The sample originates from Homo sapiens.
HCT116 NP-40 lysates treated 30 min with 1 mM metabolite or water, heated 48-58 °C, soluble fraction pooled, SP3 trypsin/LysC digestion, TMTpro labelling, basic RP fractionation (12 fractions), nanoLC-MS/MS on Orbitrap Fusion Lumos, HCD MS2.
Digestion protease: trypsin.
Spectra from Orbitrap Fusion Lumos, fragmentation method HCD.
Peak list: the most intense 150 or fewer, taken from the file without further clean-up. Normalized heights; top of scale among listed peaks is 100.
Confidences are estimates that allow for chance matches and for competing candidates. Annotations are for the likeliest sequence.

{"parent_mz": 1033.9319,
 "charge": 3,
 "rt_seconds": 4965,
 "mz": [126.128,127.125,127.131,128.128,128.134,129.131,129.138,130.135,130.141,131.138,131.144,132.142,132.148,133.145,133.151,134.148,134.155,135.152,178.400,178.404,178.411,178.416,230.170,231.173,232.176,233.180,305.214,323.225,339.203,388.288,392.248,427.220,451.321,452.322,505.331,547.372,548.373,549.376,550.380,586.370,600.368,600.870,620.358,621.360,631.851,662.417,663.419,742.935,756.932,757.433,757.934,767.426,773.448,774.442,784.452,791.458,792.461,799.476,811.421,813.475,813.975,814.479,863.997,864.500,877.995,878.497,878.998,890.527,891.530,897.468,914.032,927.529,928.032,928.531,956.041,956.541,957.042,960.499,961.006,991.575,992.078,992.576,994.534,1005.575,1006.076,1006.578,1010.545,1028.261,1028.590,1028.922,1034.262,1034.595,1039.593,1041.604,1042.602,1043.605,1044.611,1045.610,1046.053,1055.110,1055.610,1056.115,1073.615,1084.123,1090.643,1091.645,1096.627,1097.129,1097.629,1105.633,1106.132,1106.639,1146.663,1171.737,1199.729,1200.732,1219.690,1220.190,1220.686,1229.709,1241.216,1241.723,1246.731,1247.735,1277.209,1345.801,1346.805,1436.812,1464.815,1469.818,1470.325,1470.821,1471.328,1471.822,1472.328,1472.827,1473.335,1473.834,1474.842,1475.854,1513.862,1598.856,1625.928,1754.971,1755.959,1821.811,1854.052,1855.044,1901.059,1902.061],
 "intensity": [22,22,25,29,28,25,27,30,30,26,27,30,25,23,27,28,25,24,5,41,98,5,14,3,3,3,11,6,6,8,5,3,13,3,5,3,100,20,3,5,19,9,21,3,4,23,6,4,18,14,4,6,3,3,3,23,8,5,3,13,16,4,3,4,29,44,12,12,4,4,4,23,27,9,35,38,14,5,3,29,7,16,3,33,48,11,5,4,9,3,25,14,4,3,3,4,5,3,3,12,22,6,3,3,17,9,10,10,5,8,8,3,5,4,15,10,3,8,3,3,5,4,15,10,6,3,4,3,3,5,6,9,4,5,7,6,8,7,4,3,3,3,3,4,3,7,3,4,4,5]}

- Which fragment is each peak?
  451.321  y1
548.373  y2
662.417  y3
791.458  y4
890.527  y5
991.575  y6
1090.643  y7
1246.731  y9
1345.801  y10
1901.059  y15
392.248  b1
505.331  b2
620.358  b3
767.426  b4
1199.729  b5
600.368  b5++
756.932  b8++
1625.928  b9
813.475  b9++
1754.971  b10
877.995  b10++
1854.052  b11
927.529  b11++
956.041  b12++
1005.575  b13++
1055.110  b14++
1105.633  b15++
1219.690  b17++
773.448  y4-H2O
1073.615  y7-NH3
1229.709  y9-NH3
1096.627  b15-H2O++
1146.663  b16-NH3++
1171.737  a5
1028.261  precursor-NH3+++
427.220  int PSEI
792.461  int DFK[TMTpro]P
305.214  intact tag
126.128  reporter
127.125  reporter
127.131  reporter
128.128  reporter
128.134  reporter
129.131  reporter
129.138  reporter
130.135  reporter
130.141  reporter
131.138  reporter
131.144  reporter
132.142  reporter
132.148  reporter
133.145  reporter
133.151  reporter
134.148  reporter
134.155  reporter
135.152  reporter
452.322  y1 isotope
549.376  y2 isotope
550.380  y2 2nd isotope
600.870  b5++ isotope
621.360  b3 isotope
663.419  y3 isotope
757.433  b8++ isotope
757.934  b8++ 2nd isotope
813.975  b9++ isotope
814.479  b9++ 2nd isotope
878.497  b10++ isotope
878.998  b10++ 2nd isotope
891.530  y5 isotope
928.032  b11++ isotope
928.531  b11++ 2nd isotope
956.541  b12++ isotope
957.042  b12++ 2nd isotope
992.576  y6 isotope
1006.076  b13++ isotope
1006.578  b13++ 2nd isotope
1028.590  precursor-NH3+++ isotope
1028.922  precursor-NH3+++ 2nd isotope
1055.610  b14++ isotope
1056.115  b14++ 2nd isotope
1091.645  y7 isotope
1097.129  b15-H2O++ isotope
1097.629  b15-H2O++ 2nd isotope
1106.132  b15++ isotope
1106.639  b15++ 2nd isotope
1200.732  b5 isotope
1220.190  b17++ isotope
1220.686  b17++ 2nd isotope
1247.735  y9 isotope
1346.805  y10 isotope
1855.044  b11 isotope
1902.061  y15 isotope

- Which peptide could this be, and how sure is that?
  [TMTpro]-SIDFK[TMTpro]PSEIEVGVVTVENPK[TMTpro] - high

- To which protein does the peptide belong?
  Proteasome subunit alpha type-6 (PSMA6, P60900), residues 207 to 226.

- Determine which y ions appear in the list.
  y1, y2, y3, y4, y5, y6, y7, y9, y10 and y15.

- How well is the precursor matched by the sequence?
  The m/z calculates to 1033.9301, so the error is +1.7 ppm.